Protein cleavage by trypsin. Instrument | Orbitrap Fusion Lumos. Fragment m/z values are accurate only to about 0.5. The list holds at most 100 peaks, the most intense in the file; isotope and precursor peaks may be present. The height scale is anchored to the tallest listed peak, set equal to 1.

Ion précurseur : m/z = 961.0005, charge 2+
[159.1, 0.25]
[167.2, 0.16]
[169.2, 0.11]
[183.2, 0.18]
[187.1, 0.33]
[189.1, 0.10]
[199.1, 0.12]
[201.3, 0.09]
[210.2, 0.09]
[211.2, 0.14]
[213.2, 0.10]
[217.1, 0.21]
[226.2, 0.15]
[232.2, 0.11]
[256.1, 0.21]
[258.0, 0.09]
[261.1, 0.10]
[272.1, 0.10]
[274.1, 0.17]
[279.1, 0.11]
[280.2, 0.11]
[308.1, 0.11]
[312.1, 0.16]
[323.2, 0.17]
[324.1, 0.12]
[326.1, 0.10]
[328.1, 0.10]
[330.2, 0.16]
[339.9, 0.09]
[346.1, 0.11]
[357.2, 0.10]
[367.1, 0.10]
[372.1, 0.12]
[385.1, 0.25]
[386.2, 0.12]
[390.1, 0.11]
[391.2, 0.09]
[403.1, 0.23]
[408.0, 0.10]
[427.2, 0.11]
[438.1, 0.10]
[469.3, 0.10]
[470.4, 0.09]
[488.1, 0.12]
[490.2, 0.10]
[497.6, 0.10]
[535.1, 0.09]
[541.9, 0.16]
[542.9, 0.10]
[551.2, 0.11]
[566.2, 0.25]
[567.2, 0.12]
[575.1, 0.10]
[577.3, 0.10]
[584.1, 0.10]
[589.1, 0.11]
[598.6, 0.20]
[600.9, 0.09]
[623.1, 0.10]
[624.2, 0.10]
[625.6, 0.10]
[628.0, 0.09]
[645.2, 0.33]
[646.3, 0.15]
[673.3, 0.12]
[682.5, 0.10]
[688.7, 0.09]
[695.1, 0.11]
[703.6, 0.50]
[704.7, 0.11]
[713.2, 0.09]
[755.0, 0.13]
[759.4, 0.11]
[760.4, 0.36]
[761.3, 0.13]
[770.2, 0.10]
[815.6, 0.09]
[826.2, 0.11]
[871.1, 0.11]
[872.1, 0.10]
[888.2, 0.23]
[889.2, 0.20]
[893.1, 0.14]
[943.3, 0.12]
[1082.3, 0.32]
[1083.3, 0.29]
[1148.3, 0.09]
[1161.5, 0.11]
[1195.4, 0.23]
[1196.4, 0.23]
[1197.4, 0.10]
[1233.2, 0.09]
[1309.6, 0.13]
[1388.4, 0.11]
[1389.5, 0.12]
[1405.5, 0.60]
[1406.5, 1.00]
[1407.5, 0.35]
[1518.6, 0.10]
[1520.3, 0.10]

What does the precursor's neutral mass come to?
From (m/z − 1.00728) × 2 we get 1919.986 Da.

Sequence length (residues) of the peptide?
Residue count: 16.

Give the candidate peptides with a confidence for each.
SVSELPILH(+57.02)QDWLNGR
Confidence: 90%

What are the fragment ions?
1405.5: y11; 703.6: y11++; 760.4: y6; 187.1: b2; 645.2: y5; 1082.3: y8; 385.1: b4-H2O; 888.2: y7; 403.1: b4; 1195.4: y9; 256.1: b3-H2O; 274.1: b3; 541.9: y8++; 646.3: y5 M+1; 761.3: y6 M+1; 488.1: a5; 1161.5: b10; 169.2: b2-H2O; 346.1: y3; 232.2: y2; 1518.6: y12; 328.1: y3-H2O